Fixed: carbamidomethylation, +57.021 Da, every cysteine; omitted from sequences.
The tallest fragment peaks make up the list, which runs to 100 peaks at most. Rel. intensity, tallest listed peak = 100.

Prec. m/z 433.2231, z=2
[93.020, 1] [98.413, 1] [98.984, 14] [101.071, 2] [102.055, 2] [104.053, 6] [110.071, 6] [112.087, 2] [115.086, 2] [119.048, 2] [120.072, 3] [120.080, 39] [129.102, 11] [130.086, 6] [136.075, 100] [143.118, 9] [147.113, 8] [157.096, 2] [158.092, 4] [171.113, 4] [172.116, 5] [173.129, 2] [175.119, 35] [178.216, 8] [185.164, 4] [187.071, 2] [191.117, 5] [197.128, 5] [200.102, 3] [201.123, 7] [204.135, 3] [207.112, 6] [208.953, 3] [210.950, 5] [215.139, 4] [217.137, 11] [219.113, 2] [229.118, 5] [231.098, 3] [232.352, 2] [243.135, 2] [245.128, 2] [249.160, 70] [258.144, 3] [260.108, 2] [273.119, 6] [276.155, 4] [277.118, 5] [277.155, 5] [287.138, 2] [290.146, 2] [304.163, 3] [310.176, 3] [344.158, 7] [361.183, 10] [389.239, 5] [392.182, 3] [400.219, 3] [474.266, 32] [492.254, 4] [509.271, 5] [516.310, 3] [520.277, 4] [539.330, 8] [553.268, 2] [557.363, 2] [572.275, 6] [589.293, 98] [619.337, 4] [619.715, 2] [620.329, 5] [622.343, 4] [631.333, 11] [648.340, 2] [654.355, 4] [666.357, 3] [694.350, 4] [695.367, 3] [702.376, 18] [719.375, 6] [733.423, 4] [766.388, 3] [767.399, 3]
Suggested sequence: YIDIADR 0.99
PTMs: none
Theoretical neutral mass: 864.4341 Da
Precursor error: -2.9 ppm
Protein's organism: Homo sapiens
Precursor neutral mass: 864.432 Da
Specificity: one end was not made by the enzyme
Order taken from the database: none
Assigned peaks:
175.119 y1
290.146 y2
361.183 y3
474.266 y4
589.293 y5
702.376 y6
277.155 b2
392.182 b3
158.092 y1-NH3
273.119 y2-NH3
344.158 y3-NH3
249.160 a2
187.071 AD internal
201.123 ID-CO internal
229.118 ID internal
112.087 imm. R-NH3
136.075 imm. Y

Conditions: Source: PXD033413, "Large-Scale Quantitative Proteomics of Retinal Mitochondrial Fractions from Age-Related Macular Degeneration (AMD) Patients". The sample is from Homo sapiens. Enzymatic digestion was performed using trypsin. Spectra were acquired on Orbitrap Fusion Lumos.